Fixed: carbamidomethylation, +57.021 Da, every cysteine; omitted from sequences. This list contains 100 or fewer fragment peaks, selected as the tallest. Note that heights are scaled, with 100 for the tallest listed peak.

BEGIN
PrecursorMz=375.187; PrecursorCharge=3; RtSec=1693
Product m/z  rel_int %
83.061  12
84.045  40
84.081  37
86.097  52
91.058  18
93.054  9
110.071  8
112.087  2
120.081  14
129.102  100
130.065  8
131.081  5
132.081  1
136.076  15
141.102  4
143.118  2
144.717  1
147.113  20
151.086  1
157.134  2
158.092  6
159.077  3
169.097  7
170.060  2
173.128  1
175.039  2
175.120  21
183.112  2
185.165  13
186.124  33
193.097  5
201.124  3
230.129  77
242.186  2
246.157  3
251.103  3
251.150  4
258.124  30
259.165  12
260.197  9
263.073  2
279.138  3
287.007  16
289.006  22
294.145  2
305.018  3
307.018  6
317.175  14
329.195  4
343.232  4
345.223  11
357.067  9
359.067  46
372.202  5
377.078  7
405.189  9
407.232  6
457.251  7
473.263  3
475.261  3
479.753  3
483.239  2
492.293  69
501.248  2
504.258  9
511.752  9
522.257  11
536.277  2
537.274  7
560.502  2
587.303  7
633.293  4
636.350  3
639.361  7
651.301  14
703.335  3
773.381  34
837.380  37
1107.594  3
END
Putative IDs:
  TGKWEDM[Oxidation]LK: 0.99
Mods: oxidation on M7 | Monoisotopic mass: 1122.5379 Da | Explained intensity: 40% | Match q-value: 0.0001 | Protein: glutamate-5-semialdehyde dehydrogenase (SMACR_08386, A0A8S8ZL34) | Location: 81-89 | Protein's organism: Sordaria macrospora | Order taken from the database: none
Fragment ions:
imm. E-H2O 84.045
imm. K-NH3 84.081
imm. L/I 86.097
y1-H2O 129.102
a2 131.081
y1 147.113
b2 159.077
y2-H2O 242.186
y2 260.197
y3-CH4SO 343.232
y3 407.232
y8-CH4SO^2 479.753
y7^2 483.239
y8^2 511.752
y4 522.257
y5-CH4SO 587.303
y5-H2O 633.293
y5 651.301
y6-CH4SO 773.381
y6 837.380

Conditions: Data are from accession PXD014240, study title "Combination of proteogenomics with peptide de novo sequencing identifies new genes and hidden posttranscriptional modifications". Sample species: Sordaria macrospora. The sample: strain: R19027 (wild type); genotype: wild type; genome: PRJNA391581; material: mycelium; time: 7 days; medium: BMM liquid medium; method: trypsin digestion, pH 8. enzyme=trypsin.